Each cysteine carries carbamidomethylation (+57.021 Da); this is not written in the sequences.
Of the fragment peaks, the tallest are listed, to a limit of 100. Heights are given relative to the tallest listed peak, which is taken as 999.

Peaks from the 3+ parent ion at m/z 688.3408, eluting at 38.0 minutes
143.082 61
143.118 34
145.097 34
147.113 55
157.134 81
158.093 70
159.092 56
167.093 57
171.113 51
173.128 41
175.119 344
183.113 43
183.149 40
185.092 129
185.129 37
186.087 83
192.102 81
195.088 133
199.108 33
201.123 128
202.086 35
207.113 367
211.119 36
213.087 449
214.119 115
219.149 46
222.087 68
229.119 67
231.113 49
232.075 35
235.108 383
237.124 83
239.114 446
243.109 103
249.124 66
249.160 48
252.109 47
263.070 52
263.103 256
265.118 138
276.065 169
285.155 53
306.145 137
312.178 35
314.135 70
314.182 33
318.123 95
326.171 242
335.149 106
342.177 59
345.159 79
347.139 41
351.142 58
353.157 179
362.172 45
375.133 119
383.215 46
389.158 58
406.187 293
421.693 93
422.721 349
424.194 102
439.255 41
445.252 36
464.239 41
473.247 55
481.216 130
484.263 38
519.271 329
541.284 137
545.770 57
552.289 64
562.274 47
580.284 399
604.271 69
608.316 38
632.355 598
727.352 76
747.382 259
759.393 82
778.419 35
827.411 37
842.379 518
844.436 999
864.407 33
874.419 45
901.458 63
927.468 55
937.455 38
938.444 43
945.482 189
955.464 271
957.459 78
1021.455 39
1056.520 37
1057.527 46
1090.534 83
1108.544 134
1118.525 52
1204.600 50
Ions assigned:
mz,ion
175.119,y1
335.149,y2
406.187,y3
519.271,y4
632.355,y5
747.382,y6
844.436,y7
422.721,y7 2+
945.482,y8
473.247,y8 2+
1108.544,y9
239.114,b2
353.157,b3
424.194,b4
481.216,b5
580.284,b6
727.352,b7
842.379,b8
421.693,b8 2+
955.464,b9
1118.525,b10
158.093,y1-NH3
318.123,y2-NH3
389.158,y3-NH3
827.411,y7-NH3
927.468,y8-H2O
464.239,y8-H2O 2+
1090.534,y9-H2O
545.770,y9-H2O 2+
1204.600,y10-NH3
562.274,b6-H2O
937.455,b9-H2O
938.444,b9-NH3
211.119,a2
552.289,a6
157.134,int. LA-CO
171.113,int. TP-CO
185.092,int. PD-CO
185.129,int. LA
186.087,int. NA
199.108,int. TP
201.123,int. DI-CO
213.087,int. PD
229.119,int. DI
232.075,int. AC
237.124,int. YT-CO
243.109,int. NAG
252.109,int. HN
263.103,int. FD
265.118,int. YT
314.135,int. TPD
326.171,int. PDI
342.177,int. NAGV
345.159,int. LAC
362.172,int. VFD
439.255,int. PDIL
Best hit: THNAGVFDIYTPDILACR (99%)
Modifications: only the fixed ones; Elemental formula: C91H139N25O28S; Theoretical neutral mass: 2061.9942 Da; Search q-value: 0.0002; Organism: Vibrio anguillarum; Observed mass: 2062.001 Da; Order not fixed by the main ion series: T1-H2
Apparently also in the isolation window: YAALCDVFVM[Oxidation]DAFGTAHR [z=3] - b2 235.108, b3 306.145, y2 312.178, y3 383.215, y4 484.263, y5 541.284, y7 759.393, y8 874.419, y9 1021.455

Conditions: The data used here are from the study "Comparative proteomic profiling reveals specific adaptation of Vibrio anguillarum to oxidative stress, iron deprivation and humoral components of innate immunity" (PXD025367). The sample originates from Vibrio anguillarum. Enzyme used for proteolysis: trypsin. These are HCD spectra acquired on Q Exactive.